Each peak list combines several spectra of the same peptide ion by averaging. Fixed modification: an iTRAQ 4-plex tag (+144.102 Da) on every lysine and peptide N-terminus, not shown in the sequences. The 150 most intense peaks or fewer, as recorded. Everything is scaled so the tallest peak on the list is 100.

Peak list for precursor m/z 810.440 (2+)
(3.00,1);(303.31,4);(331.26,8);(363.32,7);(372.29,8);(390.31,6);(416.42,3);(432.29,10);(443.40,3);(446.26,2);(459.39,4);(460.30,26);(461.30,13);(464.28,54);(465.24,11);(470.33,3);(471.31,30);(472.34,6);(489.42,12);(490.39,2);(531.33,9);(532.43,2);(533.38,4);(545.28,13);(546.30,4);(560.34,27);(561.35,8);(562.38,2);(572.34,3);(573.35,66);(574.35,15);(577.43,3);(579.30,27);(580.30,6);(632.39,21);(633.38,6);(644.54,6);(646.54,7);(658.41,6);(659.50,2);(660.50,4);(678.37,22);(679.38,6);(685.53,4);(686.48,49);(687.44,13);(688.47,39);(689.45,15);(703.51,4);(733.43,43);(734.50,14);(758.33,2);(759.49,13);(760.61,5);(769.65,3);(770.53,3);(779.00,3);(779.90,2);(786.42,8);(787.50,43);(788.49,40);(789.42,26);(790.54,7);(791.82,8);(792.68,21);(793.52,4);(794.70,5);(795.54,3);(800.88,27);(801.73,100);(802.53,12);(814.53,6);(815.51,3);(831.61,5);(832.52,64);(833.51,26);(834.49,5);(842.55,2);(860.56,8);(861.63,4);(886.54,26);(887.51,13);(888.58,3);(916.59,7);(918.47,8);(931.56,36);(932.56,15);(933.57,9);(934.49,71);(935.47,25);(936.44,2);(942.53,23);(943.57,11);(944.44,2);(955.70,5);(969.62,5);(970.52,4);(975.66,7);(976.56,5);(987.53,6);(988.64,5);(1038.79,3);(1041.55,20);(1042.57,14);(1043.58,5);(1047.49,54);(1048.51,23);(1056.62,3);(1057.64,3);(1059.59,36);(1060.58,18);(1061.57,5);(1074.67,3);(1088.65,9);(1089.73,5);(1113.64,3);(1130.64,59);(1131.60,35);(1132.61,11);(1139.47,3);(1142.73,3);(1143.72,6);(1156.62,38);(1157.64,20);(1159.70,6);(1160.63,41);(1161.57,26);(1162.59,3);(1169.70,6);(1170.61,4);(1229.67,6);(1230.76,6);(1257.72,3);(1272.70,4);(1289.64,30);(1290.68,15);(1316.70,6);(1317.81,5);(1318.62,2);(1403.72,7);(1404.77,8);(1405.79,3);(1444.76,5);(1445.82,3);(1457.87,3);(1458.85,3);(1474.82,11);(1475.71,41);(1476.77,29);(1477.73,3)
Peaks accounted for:
mz,ion
801.73,precursor-H2O²⁺
832.52,y7
733.43,y6
931.56,y8
1131.60,y10
471.31,b4-H2O
560.34,b5
833.51,y7+i
632.39,y5
1060.58,y9
932.56,y8+i
734.50,y6+i
545.28,y4
489.42,b4
1132.61,y10+i
432.29,y3
1404.77,y13
372.29,b3-H2O
561.35,b5+i
814.53,y7-H2O
390.31,b3
633.38,y5+i
1316.70,b12
1061.57,y9+i
303.31,b2
546.30,y4+i
1057.64,b10-H2O
1445.82,b13
1405.79,y13+i
1113.64,y10-H2O
490.39,b4+i
What it could be:
* ASSVAQ(deam)VVTSLQER	95%
Elemental formula: C65[13C]3H118N19[15N]O25
Calculated mass: 1618.8648 Da
Bonds covered: 13 of 13
Protein match: ATP synthase subunit alpha, chloroplastic (atpA, P56757)
Residues: 203-216
Species: Arabidopsis thaliana
Stretches of unproven order: none

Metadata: This one is from Arabidopsis thaliana. Frag. method: CID. Fragment m/z values are accurate only to about 0.5.